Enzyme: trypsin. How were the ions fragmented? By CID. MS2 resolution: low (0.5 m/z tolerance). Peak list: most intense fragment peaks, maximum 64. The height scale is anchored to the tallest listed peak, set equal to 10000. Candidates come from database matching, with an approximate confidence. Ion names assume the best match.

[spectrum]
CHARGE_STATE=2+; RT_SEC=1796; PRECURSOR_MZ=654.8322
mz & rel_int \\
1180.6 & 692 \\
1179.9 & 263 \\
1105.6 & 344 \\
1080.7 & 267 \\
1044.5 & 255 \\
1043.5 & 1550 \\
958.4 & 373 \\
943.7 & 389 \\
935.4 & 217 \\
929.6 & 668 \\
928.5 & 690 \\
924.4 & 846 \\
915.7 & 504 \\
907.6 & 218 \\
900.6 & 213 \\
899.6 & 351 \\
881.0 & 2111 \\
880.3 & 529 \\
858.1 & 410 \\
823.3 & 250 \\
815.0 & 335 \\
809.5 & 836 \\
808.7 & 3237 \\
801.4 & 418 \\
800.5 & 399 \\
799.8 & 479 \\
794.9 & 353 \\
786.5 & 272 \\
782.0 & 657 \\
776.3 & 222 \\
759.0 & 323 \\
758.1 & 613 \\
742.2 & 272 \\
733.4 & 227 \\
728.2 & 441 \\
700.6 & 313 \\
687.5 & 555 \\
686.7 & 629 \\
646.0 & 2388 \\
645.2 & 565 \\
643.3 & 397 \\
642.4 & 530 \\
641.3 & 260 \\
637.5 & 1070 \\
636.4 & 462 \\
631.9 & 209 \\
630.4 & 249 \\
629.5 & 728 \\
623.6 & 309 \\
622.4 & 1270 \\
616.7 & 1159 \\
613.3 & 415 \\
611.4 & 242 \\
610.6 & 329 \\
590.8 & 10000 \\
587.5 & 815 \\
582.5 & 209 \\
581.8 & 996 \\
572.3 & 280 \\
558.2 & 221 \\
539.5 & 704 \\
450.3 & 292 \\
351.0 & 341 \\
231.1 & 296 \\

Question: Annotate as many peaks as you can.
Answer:
y10(2+) 590.8
prec-H2O(2+) 646.0
y9 1043.5
b10(2+) or y10-H2O(2+) 581.8
y10 1180.6
y8 928.5
y5 613.3
b8 958.4
b9 1105.6
y9 isotope 1044.5

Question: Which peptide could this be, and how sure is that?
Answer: KHDSVEYVFGK (confidence 0.99)

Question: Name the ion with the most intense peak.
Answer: The peak at m/z 590.8 is the ion y10(2+), which here means the last 10 residues (HDSVEYVFGK), charge 2+.

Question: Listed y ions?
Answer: y5, y8, y9 and y10.

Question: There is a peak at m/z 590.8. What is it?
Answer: The ion at m/z 590.8 is y10(2+), corresponding to the last 10 residues (HDSVEYVFGK), charge 2+.

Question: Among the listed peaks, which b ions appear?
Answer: b8 and b9.